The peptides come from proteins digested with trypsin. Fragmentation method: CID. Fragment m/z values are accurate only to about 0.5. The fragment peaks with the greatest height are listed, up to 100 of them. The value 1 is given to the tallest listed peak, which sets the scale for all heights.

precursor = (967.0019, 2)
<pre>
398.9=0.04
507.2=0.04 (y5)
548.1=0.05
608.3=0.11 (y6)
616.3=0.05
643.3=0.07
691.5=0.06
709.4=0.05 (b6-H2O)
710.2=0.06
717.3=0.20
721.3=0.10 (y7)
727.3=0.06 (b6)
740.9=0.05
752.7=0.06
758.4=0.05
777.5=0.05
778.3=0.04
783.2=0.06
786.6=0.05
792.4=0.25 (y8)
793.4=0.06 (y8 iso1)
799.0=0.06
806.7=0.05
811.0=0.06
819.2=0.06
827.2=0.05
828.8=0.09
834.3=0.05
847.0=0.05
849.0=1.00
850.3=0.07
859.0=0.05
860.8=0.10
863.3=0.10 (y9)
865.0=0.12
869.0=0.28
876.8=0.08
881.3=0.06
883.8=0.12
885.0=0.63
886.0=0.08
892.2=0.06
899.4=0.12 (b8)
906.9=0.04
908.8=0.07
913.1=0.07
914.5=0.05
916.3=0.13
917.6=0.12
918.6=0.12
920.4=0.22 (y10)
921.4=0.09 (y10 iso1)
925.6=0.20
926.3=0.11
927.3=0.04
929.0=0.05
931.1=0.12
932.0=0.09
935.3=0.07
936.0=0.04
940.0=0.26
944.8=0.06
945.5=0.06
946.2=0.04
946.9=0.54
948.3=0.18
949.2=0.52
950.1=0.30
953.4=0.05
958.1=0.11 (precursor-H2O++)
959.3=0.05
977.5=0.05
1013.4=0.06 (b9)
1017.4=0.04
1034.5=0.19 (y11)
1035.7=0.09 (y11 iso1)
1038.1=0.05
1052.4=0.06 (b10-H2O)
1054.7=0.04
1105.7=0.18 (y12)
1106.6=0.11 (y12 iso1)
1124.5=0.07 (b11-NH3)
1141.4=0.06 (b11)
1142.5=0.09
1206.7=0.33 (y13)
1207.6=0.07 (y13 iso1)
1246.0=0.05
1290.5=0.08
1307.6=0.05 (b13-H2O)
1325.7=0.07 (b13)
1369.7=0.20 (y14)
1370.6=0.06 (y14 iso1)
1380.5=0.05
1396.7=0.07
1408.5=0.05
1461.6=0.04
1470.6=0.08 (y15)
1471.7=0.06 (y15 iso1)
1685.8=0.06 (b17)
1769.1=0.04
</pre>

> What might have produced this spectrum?
- FTLTTYTANGAAITATSTK, probability 0.99

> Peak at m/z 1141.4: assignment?
The annotation at m/z 1141.4 is b11, which stands for the first 11 residues (FTLTTYTANGA), charge 1+.